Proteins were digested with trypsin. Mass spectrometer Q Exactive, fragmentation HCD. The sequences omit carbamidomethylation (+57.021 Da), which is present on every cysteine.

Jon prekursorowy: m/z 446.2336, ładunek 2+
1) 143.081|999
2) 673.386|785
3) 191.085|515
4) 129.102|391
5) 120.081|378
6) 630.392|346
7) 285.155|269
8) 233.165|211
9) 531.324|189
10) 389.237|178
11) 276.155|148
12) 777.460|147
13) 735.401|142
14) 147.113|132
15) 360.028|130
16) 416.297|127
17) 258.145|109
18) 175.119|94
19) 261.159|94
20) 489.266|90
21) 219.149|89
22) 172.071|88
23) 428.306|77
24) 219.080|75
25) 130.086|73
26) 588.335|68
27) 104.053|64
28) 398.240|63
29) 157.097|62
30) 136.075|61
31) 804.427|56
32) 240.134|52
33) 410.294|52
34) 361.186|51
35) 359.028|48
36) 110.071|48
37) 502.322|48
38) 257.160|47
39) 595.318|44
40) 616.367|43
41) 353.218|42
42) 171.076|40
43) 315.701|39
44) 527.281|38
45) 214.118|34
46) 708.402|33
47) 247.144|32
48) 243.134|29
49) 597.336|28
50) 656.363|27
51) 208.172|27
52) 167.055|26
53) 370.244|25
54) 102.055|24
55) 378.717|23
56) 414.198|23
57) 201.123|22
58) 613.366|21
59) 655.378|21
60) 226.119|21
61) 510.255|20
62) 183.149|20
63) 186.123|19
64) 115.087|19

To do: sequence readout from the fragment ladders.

The 2+ precursor at m/z 446.2336 corresponds to a neutral mass of 890.453 Da.

From a start of water plus a proton (19.018), the y ions read from the C-terminal end:
y1 147.113: +128.095 = K
y2 276.155: +129.042 = E
y3 389.237: +113.082 = L/I
y4 502.322: +113.085 = L/I
y5 616.367: +114.045 = N
y6 673.386: +57.019 = G
y7 804.427: +131.041 = M
MH+ - last y ion: 87.03 = S

It matches SMGNLLEK, which is 890.453 Da by calculation. The steps do not tell L from I, so the letters chosen there are not shown by the ladders.

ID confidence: 99%
Ions assigned:
  102.055 imm. E
  104.053 imm. M
  129.102 y1-H2O
  130.086 y1-NH3
  147.113 y1
  191.085 a2
  219.080 b2
  258.145 y2-H2O
  276.155 y2
  285.155 int. GNL
  389.237 y3
  398.240 int. GNLL
  502.322 y4
  616.367 y5
  655.378 y6-H2O
  656.363 y6-NH3
  673.386 y6
  804.427 y7
Probably co-isolated: LFVDKIR, charge 2, m/z 445.78; its peaks: y1 175.119, b2 261.159, y3 416.297, y4 531.324, y5 630.392, y6 777.460